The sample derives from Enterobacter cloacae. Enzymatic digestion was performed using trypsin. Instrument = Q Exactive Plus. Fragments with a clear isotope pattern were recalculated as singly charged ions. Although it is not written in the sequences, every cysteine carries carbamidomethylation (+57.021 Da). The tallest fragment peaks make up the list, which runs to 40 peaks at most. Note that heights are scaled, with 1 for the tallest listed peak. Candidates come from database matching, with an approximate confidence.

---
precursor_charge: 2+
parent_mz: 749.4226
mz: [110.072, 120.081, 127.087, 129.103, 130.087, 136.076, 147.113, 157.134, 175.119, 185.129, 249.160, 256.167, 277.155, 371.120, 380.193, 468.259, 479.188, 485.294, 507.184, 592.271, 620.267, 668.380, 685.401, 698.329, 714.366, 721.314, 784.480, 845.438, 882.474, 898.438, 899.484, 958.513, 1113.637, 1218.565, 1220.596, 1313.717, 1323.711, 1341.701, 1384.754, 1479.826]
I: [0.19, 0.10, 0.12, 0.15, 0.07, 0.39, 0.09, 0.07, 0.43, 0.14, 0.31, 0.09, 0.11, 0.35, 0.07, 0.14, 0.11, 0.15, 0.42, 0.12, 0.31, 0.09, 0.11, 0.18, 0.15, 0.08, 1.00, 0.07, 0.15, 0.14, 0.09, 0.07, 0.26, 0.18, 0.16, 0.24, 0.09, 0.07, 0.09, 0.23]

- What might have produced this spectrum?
  1. LAAETIDVSLPGRR - secure, 99%

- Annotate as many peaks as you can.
  157.134 is a2; 175.119 is y1; 185.129 is b2; 256.167 is b3; 485.294 is y4; 668.380 is y6-NH3; 685.401 is y6; 714.366 is b7; 784.480 is y7; 1113.637 is y10; 1313.717 is y12; 1323.711 is b13; 1384.754 is y13

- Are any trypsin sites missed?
  Count: 1. Location: after R13.